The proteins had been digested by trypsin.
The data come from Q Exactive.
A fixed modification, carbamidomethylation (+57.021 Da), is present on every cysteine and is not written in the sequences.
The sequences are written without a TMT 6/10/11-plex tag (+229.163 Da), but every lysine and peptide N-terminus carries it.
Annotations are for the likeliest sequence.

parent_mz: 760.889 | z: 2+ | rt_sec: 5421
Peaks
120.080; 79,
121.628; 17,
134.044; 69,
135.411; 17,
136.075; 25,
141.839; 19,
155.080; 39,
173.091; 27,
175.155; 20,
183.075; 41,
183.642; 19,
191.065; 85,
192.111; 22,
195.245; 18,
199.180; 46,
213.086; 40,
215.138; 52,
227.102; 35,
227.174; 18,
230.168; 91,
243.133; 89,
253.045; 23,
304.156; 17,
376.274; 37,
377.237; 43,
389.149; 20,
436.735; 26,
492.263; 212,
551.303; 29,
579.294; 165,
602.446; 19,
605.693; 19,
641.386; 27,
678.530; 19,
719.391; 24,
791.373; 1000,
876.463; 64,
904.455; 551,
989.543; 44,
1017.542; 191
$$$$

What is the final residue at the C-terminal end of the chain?
Aspartate, symbol D.

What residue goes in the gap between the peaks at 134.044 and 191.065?
The step is 57.021; glycine (G) has residue mass 57.021 and matches it.

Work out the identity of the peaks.
134.044 y1+, 191.065 y2+, 377.237 b1+, 492.263 b2+, 579.294 b3+, 791.373 b5+, 904.455 b6+, 1017.542 b7+, 551.303 a3+, 876.463 a6+, 989.543 a7+, 199.180 LL-CO internal, 213.086 PD internal, 215.138 LE-CO internal, 227.174 LL internal, 243.133 LE internal, 120.080 F immonium, 230.168 intact tag

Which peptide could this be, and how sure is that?
FDSPDLLLEAGD (99%)

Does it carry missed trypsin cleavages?
No missed cleavages.

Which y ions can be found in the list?
y1 and y2.